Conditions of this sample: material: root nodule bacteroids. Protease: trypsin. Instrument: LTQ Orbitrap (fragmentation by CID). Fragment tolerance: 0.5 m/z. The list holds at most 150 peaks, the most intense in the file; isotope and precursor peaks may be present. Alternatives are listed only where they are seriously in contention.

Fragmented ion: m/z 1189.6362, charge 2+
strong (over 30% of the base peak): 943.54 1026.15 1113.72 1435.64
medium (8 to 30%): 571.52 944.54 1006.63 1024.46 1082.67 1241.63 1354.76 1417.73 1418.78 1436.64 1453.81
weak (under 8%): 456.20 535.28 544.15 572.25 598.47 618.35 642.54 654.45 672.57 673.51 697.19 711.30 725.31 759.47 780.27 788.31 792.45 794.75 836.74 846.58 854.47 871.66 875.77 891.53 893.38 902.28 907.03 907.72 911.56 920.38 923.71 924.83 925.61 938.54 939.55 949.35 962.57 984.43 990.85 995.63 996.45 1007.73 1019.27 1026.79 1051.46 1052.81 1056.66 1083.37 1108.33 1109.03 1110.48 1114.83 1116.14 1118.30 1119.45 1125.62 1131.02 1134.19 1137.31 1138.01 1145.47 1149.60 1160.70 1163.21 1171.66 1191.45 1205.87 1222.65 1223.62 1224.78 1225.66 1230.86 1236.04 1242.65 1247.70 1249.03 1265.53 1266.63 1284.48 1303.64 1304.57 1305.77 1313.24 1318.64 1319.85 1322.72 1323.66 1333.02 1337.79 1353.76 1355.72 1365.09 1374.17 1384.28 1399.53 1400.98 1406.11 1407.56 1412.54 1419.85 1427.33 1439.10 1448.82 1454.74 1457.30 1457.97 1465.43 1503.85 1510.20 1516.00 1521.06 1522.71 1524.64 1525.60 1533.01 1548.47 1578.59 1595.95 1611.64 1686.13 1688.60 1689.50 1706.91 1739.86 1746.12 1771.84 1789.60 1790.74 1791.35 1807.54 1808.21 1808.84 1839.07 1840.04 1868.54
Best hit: TLLPDGGEAAVLQGLPSSTPAVER [99%]
PTMs: none
Calculated mass: 2377.2489 Da
Mass error: +3.8 ppm
Share of listed intensity explained: 63%
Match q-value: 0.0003
Neutral mass: 2377.258 Da
Residues the ladder does not order: T1-L2, P4-D5, G6-E8, P20-R24
Annotated peaks: 456.20 y(4)-H2O, 571.52 y(5), 672.57 y(6), 673.51 y(6) M+1, 759.47 y(7), 846.58 y(8), 943.54 y(9), 944.54 y(9) M+1, 1006.63 b(11)-H2O, 1007.73 b(11)-H2O M+1, 1024.46 b(11), 1026.15 y(21)++, 1056.66 y(10), 1082.67 y(22)++, 1113.72 y(11), 1114.83 y(11) M+1, 1223.62 y(12)-H2O, 1241.63 y(12), 1242.65 y(12) M+1, 1247.70 b(13)-H2O, 1265.53 b(13), 1266.63 b(13) M+1, 1304.57 b(14)-H2O, 1322.72 b(14), 1323.66 b(14) M+1, 1354.76 y(13), 1355.72 y(13) M+1, 1417.73 b(15)-H2O, 1435.64 b(15), 1436.64 b(15) M+1, 1453.81 y(14), 1454.74 y(14) M+1, 1595.95 y(16), 1839.07 y(19), 1840.04 y(19) M+1